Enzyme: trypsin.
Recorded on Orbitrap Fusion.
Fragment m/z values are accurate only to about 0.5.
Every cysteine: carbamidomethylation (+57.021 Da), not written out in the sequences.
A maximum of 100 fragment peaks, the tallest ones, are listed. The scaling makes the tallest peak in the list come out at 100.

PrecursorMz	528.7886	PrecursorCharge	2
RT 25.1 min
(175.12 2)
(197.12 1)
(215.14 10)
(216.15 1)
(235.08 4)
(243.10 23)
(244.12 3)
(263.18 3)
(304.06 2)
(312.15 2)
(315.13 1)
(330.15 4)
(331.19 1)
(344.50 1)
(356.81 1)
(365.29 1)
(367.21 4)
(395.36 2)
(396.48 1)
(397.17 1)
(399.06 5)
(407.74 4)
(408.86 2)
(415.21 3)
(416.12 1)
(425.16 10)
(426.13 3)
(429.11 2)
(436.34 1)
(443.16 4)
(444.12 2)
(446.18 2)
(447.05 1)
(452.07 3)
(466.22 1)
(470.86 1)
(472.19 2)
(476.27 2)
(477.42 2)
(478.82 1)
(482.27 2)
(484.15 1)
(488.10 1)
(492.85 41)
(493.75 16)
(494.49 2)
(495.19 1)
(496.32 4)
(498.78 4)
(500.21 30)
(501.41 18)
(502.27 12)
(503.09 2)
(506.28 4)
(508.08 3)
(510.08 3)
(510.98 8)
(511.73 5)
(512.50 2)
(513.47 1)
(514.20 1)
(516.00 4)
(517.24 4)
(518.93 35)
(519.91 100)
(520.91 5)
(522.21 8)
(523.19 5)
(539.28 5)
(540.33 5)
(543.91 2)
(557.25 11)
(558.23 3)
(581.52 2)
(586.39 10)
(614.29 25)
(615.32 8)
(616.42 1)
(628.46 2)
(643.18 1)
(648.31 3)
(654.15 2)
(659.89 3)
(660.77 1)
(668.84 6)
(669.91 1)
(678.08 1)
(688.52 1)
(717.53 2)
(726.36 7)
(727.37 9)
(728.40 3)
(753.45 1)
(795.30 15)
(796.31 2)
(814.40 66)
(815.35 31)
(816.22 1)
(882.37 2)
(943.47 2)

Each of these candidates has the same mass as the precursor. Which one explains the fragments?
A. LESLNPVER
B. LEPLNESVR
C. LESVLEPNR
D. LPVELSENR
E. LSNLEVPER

Select A (LESLNPVER). Matched b and y fragment ions: 16 for A, 8 for B, 12 for C, 4 for D and 10 for E.

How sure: almost certain
Annotated peaks: {"y1": 175.12, "y4": 500.21, "y5": 614.29, "y6": 727.37, "y7": 814.40, "y7++": 407.74, "b2": 243.10, "b3": 330.15, "b4": 443.16, "b5": 557.25, "b8": 882.37, "y4-H2O": 482.27, "b4-H2O": 425.16, "b5-H2O": 539.28, "a2": 215.14, "a4": 415.21, "prec-H2O++": 519.91, "b4-H2O isotope": 426.13, "b4 isotope": 444.12, "b5 isotope": 558.23, "y5 isotope": 615.32, "y6 isotope": 728.40, "y7 isotope": 815.35}